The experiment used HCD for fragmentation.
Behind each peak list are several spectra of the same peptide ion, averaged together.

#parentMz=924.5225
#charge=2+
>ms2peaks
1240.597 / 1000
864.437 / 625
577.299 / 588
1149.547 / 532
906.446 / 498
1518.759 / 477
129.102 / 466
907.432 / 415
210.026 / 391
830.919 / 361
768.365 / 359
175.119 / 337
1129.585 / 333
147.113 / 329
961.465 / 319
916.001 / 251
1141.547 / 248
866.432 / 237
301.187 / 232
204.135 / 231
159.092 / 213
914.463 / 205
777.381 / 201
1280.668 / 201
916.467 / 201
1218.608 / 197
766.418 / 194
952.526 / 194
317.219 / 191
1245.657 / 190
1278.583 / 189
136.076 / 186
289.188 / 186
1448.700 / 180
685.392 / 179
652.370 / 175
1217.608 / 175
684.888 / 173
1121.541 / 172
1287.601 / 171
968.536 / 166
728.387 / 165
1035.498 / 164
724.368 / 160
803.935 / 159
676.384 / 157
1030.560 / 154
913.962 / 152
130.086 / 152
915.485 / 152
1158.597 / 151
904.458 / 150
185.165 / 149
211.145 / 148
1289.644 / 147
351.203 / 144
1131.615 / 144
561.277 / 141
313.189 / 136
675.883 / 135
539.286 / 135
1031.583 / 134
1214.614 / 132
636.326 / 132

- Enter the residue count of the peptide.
  Residues: 17.

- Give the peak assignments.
  147.113 y1, 204.135 y2, 317.219 y3, 652.370 y6, 1030.560 y10, 1131.615 y11, 1245.657 y12, 803.935 y15²⁺, 684.888 b13²⁺, 766.418 b14²⁺, 129.102 y1-H2O, 130.086 y1-NH3, 675.883 b13-H2O²⁺, 916.001 precursor-NH3²⁺, 136.076 imm Y, 676.384 b13-H2O²⁺ M+1, 685.392 b13²⁺ M+1

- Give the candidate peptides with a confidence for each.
  1. KLFTLNTGHAITAYLGK, probability 99%

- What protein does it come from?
  Mannitol-1-phosphate 5-dehydrogenase (mtlD, P09424), residues 212 to 228.

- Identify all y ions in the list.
  y1, y2, y3, y6, y10, y11, y12 and y15.

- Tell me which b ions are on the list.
  b13 and b14.

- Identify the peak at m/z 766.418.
  The peak at m/z 766.418 is the ion b14²⁺, which here means the first 14 residues (KLFTLNTGHAITAY), charge 2+.